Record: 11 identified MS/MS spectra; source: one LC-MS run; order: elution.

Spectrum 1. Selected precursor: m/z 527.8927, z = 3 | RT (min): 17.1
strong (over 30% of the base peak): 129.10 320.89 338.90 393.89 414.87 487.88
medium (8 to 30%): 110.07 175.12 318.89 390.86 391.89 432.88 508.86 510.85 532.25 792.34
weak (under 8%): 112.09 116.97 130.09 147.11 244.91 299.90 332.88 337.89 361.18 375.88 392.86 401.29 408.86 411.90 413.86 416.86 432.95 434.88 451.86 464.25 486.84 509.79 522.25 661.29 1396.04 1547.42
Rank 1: KSETSSGDEEGNGER, fairly high, 90%
Elemental formula: C59H96N20O31; From protein: Prolyl 4-hydroxylase 5 (P4H5, Q24JN5); Organism: Arabidopsis thaliana
Explained peaks:
mz,ion
112.09,imm R-NH3
175.12,y1+
361.18,y3+
532.25,y5+
661.29,y6+
792.34,b8+

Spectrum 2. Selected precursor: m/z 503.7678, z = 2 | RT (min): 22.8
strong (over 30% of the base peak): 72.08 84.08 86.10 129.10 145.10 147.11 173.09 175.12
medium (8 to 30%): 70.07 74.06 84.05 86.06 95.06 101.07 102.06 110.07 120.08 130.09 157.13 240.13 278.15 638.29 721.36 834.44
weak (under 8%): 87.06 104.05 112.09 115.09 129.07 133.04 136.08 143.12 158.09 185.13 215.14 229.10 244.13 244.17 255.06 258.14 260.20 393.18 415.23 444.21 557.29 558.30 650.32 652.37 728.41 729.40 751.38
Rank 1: TALAEKDMK, high, 99%
Elemental formula: C42H75N11O15S
Explained peaks:
mz,ion
74.06,a1+
84.05,imm E-H2O
84.08,imm K-NH3
86.10,imm L/I
102.06,imm E
104.05,imm M
129.10,y1-H2O+
130.09,y1-NH3+
145.10,a2+
147.11,y1+
173.09,b2+
278.15,y2+
393.18,y3+
444.21,AEKD internal
650.32,y5+
721.36,y6+
834.44,y7+

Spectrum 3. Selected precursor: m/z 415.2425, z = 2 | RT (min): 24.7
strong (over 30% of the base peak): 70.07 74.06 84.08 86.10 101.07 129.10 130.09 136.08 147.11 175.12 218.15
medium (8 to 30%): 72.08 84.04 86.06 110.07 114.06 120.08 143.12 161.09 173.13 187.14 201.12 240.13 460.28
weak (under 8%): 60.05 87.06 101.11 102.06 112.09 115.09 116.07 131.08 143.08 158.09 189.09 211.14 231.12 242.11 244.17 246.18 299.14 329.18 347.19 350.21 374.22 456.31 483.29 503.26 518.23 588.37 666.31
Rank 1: [Acetyl]-AQKLEAK, high, 99%
Elemental formula: C36H64N10O12
Explained peaks:
mz,ion
84.04,imm E-H2O
84.08,imm K-NH3
86.06,a1+
86.10,imm L/I
101.07,imm Q
101.11,imm K
102.06,imm E
114.06,b1+
129.10,y1-H2O+
130.09,y1-NH3+
147.11,y1+
201.12,y2-NH3+
218.15,y2+
242.11,b2+
329.18,y3-H2O+
347.19,y3+
350.21,y6-NH3++
460.28,y4+
483.29,b4+
588.37,y5+

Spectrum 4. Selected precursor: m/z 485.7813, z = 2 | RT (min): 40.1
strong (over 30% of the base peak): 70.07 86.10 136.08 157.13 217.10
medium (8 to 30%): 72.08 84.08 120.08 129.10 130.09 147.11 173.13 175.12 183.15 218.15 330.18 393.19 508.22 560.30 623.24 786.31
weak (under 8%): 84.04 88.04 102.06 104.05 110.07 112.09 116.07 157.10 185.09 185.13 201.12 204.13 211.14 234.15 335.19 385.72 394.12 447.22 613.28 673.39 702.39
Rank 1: LSPILNDAK, high, 99%
Elemental formula: C43H75N11O14; From protein: 26S proteasome non-ATPase regulatory subunit 2 homolog A (RPN1A, Q9SIV2); Organism: Arabidopsis thaliana
Explained peaks:
mz,ion
70.07,imm P
84.08,imm K-NH3
86.10,imm L/I
88.04,imm D
129.10,y1-H2O+
130.09,y1-NH3+
147.11,y1+
157.10,SP-CO internal
173.13,a2+
183.15,PI-CO internal
185.09,SP internal
201.12,b2+
211.14,PI internal
218.15,y2+
385.72,y7++
447.22,y4+
560.30,y5+
673.39,y6+
Likely also present: ALYDDMSR (2+, m/z 485.72): y1+ 175.12, b2+ 185.13, y3+ 393.19, y4+ 508.22, y5+ 623.24, y6+ 786.31

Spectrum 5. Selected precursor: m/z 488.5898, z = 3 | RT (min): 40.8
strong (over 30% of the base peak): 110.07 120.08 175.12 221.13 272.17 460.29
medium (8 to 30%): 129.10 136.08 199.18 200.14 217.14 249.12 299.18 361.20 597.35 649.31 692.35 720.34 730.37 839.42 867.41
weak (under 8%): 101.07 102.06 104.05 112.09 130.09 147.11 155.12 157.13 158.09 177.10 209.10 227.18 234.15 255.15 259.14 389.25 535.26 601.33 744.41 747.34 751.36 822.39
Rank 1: RNYTNAFHALTR, high, 99%
Elemental formula: C64H98N22O18
Explained peaks:
mz,ion
110.07,imm H
112.09,imm R-NH3
120.08,imm F
136.08,imm Y
158.09,y1-NH3+
175.12,y1+
209.10,HA internal
259.14,y2-NH3+
299.18,y5++
389.25,y3+
460.29,y4+
535.26,b4+
597.35,y5+
649.31,b5+
692.35,a6+
720.34,b6+
744.41,y6+
839.42,a7+
867.41,b7+

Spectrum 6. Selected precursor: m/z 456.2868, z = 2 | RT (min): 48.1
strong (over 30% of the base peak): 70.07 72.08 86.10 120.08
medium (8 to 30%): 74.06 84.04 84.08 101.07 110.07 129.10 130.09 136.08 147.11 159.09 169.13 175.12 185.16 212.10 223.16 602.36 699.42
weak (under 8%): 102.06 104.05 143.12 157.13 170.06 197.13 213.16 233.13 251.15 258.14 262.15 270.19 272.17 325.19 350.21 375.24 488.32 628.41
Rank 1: IVPNLISR, high, 99%
Elemental formula: C41H74N12O11
Explained peaks:
mz,ion
70.07,imm P
72.08,imm V
86.10,imm L/I
169.13,VP-CO internal
175.12,y1+
185.16,a2+
197.13,VP internal
212.10,PN internal
213.16,b2+
262.15,y2+
325.19,PNL internal
350.21,y6++
375.24,y3+
488.32,y4+
602.36,y5+
699.42,y6+

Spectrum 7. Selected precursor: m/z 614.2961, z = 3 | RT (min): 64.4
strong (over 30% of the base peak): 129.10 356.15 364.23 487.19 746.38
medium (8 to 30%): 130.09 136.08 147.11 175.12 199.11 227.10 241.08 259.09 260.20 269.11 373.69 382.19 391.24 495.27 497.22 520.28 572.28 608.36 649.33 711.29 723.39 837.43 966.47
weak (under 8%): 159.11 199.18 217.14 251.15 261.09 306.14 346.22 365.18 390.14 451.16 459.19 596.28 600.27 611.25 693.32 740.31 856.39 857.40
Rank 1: LIHMLDNEEPEEMLK, high, 99%
Elemental formula: C79H129N19O27S2
Explained peaks:
mz,ion
129.10,y1-H2O+
130.09,y1-NH3+
147.11,y1+
199.11,EP-CO internal
199.18,a2+
227.10,EP internal
241.08,EE-H2O internal
251.15,IH internal
259.09,EE internal
260.20,y2+
261.09,EM internal
269.11,HM internal
346.22,b3-H2O+
356.15,EEP internal
364.23,b3+
365.18,y6-NH3++
373.69,y6++
382.19,IHM internal
390.14,EEM internal
391.24,y3+
487.19,PEEM internal
495.27,b4+
497.22,HMLD internal
520.28,y4+
600.27,PEEML internal
608.36,b5+
649.33,y5+
723.39,b6+
746.38,y6+
837.43,b7+
857.40,y7-H2O+
966.47,b8+

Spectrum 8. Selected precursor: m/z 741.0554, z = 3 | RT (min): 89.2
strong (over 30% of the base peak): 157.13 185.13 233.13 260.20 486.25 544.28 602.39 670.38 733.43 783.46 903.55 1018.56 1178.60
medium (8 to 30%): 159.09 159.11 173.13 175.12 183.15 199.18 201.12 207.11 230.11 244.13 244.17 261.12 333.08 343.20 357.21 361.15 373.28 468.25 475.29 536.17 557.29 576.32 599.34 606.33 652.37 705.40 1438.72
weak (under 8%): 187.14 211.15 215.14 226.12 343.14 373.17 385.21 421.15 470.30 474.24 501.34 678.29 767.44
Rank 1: ALEDKILPYC[Carbamidomethyl]DGIMTQLLK, high, 99%
Elemental formula: C99H165N23O30S2; From protein: Importin subunit beta-1 (KPNB1, Q9FJD4); Organism: Arabidopsis thaliana
Explained peaks:
mz,ion
157.13,a2+
183.15,LP-CO internal
185.13,b2+
187.14,y3++
211.15,LP internal
230.11,TQ internal
233.13,PY-CO internal
244.13,DK internal
260.20,y2+
261.12,PY internal
333.08,C[Carbamidomethyl]DG internal
343.14,MTQ-H2O internal
343.20,TQL internal
357.21,DKI internal
361.15,MTQ internal
373.17,EDK internal
373.28,y3+
421.15,PYC[Carbamidomethyl] internal
470.30,DKIL internal
474.24,IMTQ internal
486.25,LEDK internal
501.34,y4+
557.29,b5+
602.39,y5+
652.37,b6-H2O+
670.38,b6+
733.43,y6+
783.46,b7+
903.55,y8+
1018.56,y9+
1178.60,y10+
1438.72,y12+

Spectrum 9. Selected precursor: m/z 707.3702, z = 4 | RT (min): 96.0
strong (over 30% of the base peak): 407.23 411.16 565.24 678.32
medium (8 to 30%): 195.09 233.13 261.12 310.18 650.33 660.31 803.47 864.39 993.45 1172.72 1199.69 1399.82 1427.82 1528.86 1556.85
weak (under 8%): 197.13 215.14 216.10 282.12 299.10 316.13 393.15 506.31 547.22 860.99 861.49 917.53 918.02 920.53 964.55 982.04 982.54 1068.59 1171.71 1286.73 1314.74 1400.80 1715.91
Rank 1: HGSEPGLWELDLRPQFPTLFVPYK, high, 99%
Elemental formula: C135H196N32O35
Explained peaks:
mz,ion
195.09,b2+
197.13,VP internal
215.14,TL internal
233.13,PY-CO internal
261.12,PY internal
282.12,b3+
310.18,y2+
316.13,WE internal
393.15,b4-H2O+
407.23,y3+
411.16,b4+
506.31,y4+
547.22,b6-H2O+
565.24,b6+
650.33,a7+
660.31,b7-H2O+
678.32,b7+
803.47,y13++
864.39,b8+
964.55,y8+
982.04,y16++
993.45,b9+

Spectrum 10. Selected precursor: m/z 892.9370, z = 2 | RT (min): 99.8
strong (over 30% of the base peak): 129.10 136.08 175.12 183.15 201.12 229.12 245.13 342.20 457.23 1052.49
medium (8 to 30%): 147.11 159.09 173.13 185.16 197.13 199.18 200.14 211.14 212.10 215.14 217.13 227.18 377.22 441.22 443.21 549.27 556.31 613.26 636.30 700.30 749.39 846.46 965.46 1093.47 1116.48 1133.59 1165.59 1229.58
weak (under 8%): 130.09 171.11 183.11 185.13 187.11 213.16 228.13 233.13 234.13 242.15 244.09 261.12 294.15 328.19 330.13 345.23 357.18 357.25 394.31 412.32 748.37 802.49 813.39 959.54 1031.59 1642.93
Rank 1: DLIDVLSSELSGDFM[Oxidation]K, high, 99%
Elemental formula: C77H125N17O29S
Explained peaks:
mz,ion
129.10,y1-H2O+
130.09,y1-NH3+
147.11,y1+
201.12,a2+
229.12,b2+
294.15,y2+
328.19,IDV internal
342.20,b3+
377.22,y3-CH4SO+
441.22,y3+
457.23,b4+
549.27,y5-CH4SO+
556.31,b5+
613.26,y5+
636.30,y6-CH4SO+
700.30,y6+
749.39,y7-CH4SO+
813.39,y7+
965.46,y9-CH4SO+
1052.49,y10-CH4SO+
1116.48,y10+
1229.58,y11+

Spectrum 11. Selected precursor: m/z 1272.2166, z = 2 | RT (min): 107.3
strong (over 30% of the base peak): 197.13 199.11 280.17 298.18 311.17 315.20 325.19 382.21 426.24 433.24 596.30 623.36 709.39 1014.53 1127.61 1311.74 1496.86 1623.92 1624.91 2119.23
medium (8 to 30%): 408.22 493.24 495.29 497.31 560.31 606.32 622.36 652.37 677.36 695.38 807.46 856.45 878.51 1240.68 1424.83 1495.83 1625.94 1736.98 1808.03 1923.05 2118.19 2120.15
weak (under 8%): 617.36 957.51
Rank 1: TPVQPVNALGAAIAILGTFLYSQAK, high, 99%
Elemental formula: C118H191N29O33; From protein: Glucose-6-phosphate/phosphate translocator 1, chloroplastic (GPT1, Q9M5A9); Organism: Arabidopsis thaliana
Explained peaks:
mz,ion
197.13,PV internal
199.11,b2+
280.17,b3-H2O+
298.18,b3+
311.17,PVN internal
325.19,PVQ internal
382.21,PVNA internal
408.22,b4-H2O+
426.24,b4+
433.24,y4+
495.29,PVNAL internal
596.30,y5+
622.36,b6+
709.39,y6+
856.45,y7+
957.51,y8+
1014.53,y9+
1127.61,y10+
1240.68,y11+
1311.74,y12+
1424.83,y13+
1495.83,y14+
1623.92,y16+
1736.98,y17+
1808.03,y18+
2118.19,y21+

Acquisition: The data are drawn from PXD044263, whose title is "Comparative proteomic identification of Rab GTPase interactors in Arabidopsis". The origin of the sample is Arabidopsis thaliana. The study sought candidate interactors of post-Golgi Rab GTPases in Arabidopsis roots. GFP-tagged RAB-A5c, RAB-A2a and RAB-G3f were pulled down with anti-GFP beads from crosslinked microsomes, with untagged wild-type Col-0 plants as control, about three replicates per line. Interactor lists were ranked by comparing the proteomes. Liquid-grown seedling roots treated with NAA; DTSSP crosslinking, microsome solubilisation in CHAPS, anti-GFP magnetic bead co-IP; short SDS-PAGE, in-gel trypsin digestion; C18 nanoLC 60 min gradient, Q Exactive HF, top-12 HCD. Sample conditions: strain: Col-0; material: roots; treatment: naphthyl acetic acid; dose: 5 µM; time: 3 days after treatment (17 days growth); medium: 0.3x Murashige and Skoog, 1% sucrose, liquid; extract: anti-GFP co-immunoprecipitation of crosslinked microsomes. Digestion protease: trypsin.